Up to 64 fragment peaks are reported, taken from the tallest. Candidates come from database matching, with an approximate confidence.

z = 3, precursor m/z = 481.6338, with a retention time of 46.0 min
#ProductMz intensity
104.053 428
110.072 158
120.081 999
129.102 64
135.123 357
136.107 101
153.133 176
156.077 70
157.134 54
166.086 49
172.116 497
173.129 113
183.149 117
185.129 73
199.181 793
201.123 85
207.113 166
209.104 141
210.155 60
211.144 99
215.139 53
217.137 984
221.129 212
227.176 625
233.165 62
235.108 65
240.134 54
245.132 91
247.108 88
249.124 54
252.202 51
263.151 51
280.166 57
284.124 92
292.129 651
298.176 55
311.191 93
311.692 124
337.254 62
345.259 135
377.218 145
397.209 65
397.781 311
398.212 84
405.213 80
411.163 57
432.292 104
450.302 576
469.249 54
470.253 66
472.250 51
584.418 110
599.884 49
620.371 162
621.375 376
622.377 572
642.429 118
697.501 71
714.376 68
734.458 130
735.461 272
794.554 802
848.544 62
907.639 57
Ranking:
1. MLSGFIPLK(+6.02)PTVK(+6.02) (confidence 99%)
Chemical formula: C56[13C]12H115N15O16S
Theoretical neutral mass: 1441.8770 Da
Cleavages seen: 8 of 12
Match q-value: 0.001
Measured neutral mass: 1441.880 Da
Peak assignments:
104.053,M immonium
120.081,F immonium
135.123,y1-H2O
136.107,y1-NH3
153.133,y1
217.137,a2
245.132,b2
252.202,y2
280.166,internal PTV-H2O
292.129,internal SGF
298.176,internal PTV
345.259,internal PLK(+6.02)
397.781,y7++
405.213,internal LSGF
432.292,y4-H2O
450.302,y4
584.418,y5
599.884,y11++
642.429,internal PLK(+6.02)PTV
697.501,y6
794.554,y7
907.639,y8

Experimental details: The analysed material came from Mus musculus. Experimental condition: treatment: pulsed SILAC heavy lysine diet. Digested with trypsin. Precursor fragmentation: HCD.